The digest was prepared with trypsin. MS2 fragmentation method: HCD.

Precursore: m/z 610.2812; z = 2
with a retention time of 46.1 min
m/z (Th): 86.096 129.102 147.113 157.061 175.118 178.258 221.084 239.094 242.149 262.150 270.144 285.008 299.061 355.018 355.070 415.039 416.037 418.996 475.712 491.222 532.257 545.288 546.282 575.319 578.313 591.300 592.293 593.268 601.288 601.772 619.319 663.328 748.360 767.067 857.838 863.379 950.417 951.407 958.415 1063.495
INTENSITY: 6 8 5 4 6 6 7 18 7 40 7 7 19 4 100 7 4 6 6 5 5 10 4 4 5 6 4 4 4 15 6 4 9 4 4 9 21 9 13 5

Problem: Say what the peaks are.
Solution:
mz,ion
262.15,y2
950.42,y8
601.77,p-NH3(2+)
958.42,b8
863.38,y7
748.36,y6
242.15,a2
270.14,b2
475.71,y8(2+)
86.10,immonium L/I
175.12,y1
619.32,y5
532.26,y9(2+)
491.22,y4
1063.50,y9
157.06,b1

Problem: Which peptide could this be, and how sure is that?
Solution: (ac)-NLSDEKNDSR (fairly confident)

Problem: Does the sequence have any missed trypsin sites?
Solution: 1, C-terminal to K6.

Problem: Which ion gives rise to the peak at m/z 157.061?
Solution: m/z 157.061 is identified as b1, representing the first residue (N), charge 1+.